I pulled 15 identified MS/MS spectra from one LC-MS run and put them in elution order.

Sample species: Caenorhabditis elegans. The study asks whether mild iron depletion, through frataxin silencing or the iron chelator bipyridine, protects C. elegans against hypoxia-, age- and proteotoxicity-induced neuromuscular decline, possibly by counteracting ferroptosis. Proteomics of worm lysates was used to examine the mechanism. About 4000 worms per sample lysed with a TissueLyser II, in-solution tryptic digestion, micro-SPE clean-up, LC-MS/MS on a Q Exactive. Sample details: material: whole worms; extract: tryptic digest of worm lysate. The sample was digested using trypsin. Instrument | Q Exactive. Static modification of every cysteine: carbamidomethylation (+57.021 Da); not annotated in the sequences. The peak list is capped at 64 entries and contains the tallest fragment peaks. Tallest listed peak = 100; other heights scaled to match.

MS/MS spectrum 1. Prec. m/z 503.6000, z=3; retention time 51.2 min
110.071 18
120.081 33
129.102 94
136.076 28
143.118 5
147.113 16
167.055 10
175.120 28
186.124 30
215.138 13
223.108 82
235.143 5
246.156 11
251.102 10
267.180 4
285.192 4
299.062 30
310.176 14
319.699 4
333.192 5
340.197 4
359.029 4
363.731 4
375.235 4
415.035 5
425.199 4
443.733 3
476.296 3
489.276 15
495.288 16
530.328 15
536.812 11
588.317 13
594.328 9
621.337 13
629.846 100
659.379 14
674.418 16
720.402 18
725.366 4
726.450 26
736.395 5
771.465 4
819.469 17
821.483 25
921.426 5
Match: SYADRTGVAVNSLR (confidence 99%)
Fragment matches:
immonium Y 136.076
y1 175.120
a2 223.108
b2 251.102
y3 375.235
y4 489.276
y10++ 536.812
y11++ 594.328
y12-NH3++ 621.337
y12++ 629.846
y6 659.379
b9 921.426

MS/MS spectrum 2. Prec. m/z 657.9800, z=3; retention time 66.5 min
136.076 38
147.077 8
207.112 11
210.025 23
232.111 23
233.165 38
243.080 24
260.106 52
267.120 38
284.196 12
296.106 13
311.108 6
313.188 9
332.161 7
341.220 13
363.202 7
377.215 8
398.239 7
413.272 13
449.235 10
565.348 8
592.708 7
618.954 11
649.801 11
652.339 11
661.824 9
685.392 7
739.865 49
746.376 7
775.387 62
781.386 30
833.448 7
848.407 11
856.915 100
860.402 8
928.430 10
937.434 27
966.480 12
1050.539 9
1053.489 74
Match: VCYAGVCLTDREVSNTK (confidence 90%)
Fragment matches:
immonium Y 136.076
a2 232.111
b2 260.106
y4 449.235
y11++ 661.824
y13++ 739.865
y14++ 775.387
y7 833.448
y15-NH3++ 848.407
y15++ 856.915
y16-NH3++ 928.430
Another precursor seems to contribute: IFSNAEFQTTR, 2+, precursor 657.33. Ions: y3 377.215, y5 652.339, y6 781.386, y9 1053.489

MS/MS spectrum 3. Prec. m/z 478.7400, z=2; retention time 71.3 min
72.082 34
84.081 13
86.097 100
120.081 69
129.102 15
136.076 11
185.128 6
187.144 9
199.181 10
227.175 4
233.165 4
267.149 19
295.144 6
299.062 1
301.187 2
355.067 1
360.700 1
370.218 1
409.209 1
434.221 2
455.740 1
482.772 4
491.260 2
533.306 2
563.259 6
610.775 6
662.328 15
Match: FFVECVR (confidence 90%)
Fragment matches:
immonium V 72.082
immonium F 120.081
a2 267.149
b2 295.144
y3 434.221
y4 563.259
y5 662.328

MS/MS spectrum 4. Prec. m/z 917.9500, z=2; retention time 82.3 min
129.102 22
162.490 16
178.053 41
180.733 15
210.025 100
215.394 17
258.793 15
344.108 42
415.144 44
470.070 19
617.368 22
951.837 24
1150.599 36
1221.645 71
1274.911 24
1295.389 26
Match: [Acetyl]-ADDAAQAGDNAEYIKIK (confidence 90%)
Fragment matches:
y1-H2O 129.102
b3 344.108
b4 415.144
y10 1150.599
y11 1221.645

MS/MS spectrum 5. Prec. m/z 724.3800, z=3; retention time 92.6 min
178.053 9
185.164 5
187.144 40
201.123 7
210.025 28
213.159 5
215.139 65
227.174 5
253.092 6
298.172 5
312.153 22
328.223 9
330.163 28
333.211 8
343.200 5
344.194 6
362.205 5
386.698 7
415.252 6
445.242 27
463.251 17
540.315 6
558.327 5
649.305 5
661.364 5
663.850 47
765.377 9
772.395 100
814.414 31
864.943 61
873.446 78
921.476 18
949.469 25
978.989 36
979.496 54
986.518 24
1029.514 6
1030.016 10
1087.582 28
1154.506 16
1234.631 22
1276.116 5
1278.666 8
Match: LTDITVSDPERFPHMVSVK (confidence 90%)
Fragment matches:
a2 187.144
internal TV 201.123
b2 215.139
b3-H2O 312.153
b3 330.163
y3 333.211
y4-NH3 415.252
y11++ 663.850
y14++ 814.414
y15++ 864.943
y16++ 921.476
y17++ 978.989
y17++ iso1 979.496
y18++ 1029.514
y18++ iso1 1030.016
Another precursor seems to contribute: TIFTITPGSEQVR, 2+, precursor 724.89. Ions: b3 362.205, b4 463.251, y7 772.395, y9 986.518, y11 1234.631

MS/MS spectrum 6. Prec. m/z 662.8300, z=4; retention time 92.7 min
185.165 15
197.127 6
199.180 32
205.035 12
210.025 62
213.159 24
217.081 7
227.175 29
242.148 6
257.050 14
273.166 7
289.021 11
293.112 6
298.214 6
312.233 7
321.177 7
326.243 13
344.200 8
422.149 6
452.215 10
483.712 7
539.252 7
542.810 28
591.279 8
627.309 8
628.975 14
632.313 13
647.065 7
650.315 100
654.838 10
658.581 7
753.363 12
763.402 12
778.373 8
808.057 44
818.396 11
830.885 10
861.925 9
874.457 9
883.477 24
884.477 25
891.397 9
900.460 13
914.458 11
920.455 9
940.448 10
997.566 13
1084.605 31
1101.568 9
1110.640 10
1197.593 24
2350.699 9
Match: ILYHNKVTDEYEELHIPTMSSK via the M+1 peak (confidence 90%)
Fragment matches:
a2 199.180
b2 227.175
y3 321.177
y4 452.215
y11-H2O++ 627.309
b15+++ 628.975
y6-H2O 632.313
y6 650.315
b12++ 753.363
y7 763.402
y14-H2O++ 830.885
y8 900.460

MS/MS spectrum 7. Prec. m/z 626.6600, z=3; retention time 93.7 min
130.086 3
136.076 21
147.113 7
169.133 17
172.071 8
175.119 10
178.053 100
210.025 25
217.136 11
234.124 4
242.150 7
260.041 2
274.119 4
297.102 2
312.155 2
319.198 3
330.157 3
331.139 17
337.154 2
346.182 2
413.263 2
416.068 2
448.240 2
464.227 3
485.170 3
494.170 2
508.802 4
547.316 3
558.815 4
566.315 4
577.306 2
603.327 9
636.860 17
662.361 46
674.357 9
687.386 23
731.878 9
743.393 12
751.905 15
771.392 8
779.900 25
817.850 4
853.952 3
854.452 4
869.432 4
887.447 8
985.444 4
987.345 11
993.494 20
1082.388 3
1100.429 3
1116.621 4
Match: GNGFETGVNLDKVVETAK (confidence 99%)
Fragment matches:
y1-NH3 130.086
y1 147.113
b2 172.071
y3 319.198
y4 448.240
y10++ 558.815
y12++ 636.860
y13++ 687.386
y14-NH3++ 743.393
y14++ 751.905
y16++ 853.952
y16++ iso1 854.452
y10 1116.621

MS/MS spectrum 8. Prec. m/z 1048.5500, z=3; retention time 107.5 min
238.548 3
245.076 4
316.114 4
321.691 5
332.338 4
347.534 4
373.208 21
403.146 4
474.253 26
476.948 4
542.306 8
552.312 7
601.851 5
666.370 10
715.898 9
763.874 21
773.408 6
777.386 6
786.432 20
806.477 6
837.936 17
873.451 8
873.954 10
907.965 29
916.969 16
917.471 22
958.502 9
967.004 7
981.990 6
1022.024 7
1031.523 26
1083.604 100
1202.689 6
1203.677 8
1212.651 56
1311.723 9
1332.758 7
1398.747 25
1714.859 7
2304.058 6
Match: IKVHLNTPEAVEVDEASVEPTVGAAITPEK (confidence 90%)
Fragment matches:
internal DE 245.076
internal DEA 316.114
y3 373.208
internal DEAS 403.146
y4 474.253
y11++ 542.306
b10++ 552.312
b11++ 601.851
b12++ 666.370
b13++ 715.898
b14++ 773.408
y8 786.432
b7 806.477
b15++ 837.936
b16++ 873.451
b16++ iso1 873.954
b17-H2O++ 907.965
b17++ 916.969
b17++ iso1 917.471
b19-H2O++ 1022.024
y11 1083.604
b11 1202.689
y12 1212.651
y13 1311.723
y14 1398.747

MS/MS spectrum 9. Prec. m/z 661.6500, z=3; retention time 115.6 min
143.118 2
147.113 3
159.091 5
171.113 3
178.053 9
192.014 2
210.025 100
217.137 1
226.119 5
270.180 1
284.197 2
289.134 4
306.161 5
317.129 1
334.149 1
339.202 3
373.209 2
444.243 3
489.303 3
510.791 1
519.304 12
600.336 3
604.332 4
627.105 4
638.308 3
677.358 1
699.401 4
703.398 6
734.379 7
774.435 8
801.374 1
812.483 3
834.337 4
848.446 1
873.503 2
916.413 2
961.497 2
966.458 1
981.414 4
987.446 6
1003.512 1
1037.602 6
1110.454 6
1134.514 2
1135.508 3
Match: FHYVDDGFEVAVDGATLK (confidence 90%)
Fragment matches:
y1 147.113
y5 489.303
y6 604.332
y7 703.398
y8 774.435
b7 834.337
y9 873.503
b8 981.414
b9 1110.454

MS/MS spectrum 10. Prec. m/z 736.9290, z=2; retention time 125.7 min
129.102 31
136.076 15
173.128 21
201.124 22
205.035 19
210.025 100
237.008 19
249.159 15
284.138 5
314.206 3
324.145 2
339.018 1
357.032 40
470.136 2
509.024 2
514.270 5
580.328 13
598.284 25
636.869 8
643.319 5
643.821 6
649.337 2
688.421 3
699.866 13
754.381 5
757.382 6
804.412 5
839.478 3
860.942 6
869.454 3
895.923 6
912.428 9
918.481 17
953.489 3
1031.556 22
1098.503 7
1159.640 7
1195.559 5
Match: SILKIDDIVMAVR (confidence 90%)
Fragment matches:
a2 173.128
b2 201.124
b3 314.206
y10++ 580.328
y11++ 636.869
y6 688.421
y8 918.481
y9 1031.556
y10 1159.640

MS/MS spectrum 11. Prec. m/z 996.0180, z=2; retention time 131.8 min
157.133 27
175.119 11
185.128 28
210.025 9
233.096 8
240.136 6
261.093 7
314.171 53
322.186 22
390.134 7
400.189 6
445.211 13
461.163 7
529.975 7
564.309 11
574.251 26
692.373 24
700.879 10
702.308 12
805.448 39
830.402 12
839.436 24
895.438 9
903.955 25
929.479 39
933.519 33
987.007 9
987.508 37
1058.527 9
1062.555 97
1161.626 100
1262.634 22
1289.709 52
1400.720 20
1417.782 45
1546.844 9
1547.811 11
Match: AIEMEQKVEQLQEIFR (confidence 99%)
Fragment matches:
a2 157.133
y1 175.119
b2 185.128
internal EM-CO 233.096
internal EM 261.093
b3 314.171
y2 322.186
internal EME 390.134
b4 445.211
y4 564.309
b5 574.251
y5 692.373
y11-NH3++ 700.879
b6 702.308
y6 805.448
b7 830.402
y13++ 839.436
y14-NH3++ 895.438
y14++ 903.955
b8 929.479
y7 933.519
precursor-H2O++ 987.007
precursor-NH3++ 987.508
b9 1058.527
y8 1062.555
y9 1161.626
y10 1289.709
y11 1417.782
y12 1546.844

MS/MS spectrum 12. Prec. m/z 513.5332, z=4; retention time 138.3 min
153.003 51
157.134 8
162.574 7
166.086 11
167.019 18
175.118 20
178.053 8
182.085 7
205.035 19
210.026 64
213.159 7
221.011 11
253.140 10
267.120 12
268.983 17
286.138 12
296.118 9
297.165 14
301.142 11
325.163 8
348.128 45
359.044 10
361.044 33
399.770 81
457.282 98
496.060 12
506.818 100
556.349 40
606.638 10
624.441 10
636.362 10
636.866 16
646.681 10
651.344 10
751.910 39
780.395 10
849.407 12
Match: LADHITECVVDAVLAIRR (confidence 90%)
Fragment matches:
a2 157.134
y1 175.118
internal VL 213.159
internal VDA 286.138
y7++ 399.770
y8++ 457.282
y9++ 506.818
y10++ 556.349
y11++ 636.362
y17+++ 646.681
b6 651.344
b7 780.395

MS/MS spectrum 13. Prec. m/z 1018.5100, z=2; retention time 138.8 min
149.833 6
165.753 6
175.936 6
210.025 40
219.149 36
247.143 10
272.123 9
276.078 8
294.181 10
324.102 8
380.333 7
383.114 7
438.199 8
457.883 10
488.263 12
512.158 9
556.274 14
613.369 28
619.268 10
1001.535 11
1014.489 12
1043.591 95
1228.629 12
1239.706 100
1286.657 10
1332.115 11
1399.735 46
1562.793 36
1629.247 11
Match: TTDGVYCPVPGYLPEVLR (confidence 90%)
Fragment matches:
internal DGV 272.123
internal PVP 294.181
internal YC 324.102
y5 613.369
b6-H2O 619.268
y9 1043.591
y11 1239.706
y12 1399.735
y13 1562.793

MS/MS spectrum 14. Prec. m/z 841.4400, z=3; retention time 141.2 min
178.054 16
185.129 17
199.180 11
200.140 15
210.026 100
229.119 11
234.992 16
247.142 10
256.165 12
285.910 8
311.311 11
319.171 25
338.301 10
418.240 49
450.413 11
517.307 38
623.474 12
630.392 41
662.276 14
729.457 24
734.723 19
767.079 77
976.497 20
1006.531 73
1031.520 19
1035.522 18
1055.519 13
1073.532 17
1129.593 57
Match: IAAPTSNFDIVTYGNNDVLVVSGR (confidence 90%)
Fragment matches:
b2 185.129
b3 256.165
y3 319.171
y4 418.240
y5 517.307
y6 630.392
internal PTSNFD 662.276
y7 729.457
b11 1129.593

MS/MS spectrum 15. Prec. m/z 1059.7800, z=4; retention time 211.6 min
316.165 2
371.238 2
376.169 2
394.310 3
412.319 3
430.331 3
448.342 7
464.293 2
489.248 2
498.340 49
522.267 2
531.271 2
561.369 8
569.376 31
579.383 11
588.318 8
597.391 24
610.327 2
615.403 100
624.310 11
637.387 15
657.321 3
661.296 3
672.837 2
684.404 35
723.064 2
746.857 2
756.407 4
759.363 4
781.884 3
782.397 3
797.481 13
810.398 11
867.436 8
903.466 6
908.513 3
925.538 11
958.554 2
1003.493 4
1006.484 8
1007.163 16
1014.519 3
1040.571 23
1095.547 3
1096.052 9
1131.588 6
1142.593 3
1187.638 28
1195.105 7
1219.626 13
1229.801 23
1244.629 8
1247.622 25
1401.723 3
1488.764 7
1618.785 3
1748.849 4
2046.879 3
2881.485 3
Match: THHLVSVETGWPFAGIGSEIAAQVMESDVFDQLDAPLLR (confidence 99%)
Fragment matches:
internal PFA 316.165
b3 376.169
b4 489.248
y4 498.340
b10-H2O++ 522.267
b10++ 531.271
y5 569.376
b5 588.318
b11++ 624.310
b12++ 672.837
y6 684.404
b7-H2O 756.407
b14++ 781.884
y7 797.481
b15++ 810.398
b8 903.466
y8-NH3 908.513
y8 925.538
b19++ 1003.493
y9 1040.571
b21++ 1095.547
y10 1187.638
b23++ 1195.105
a11 1219.626
b24++ 1244.629
b11 1247.622
y12 1401.723
y13 1488.764
y15 1748.849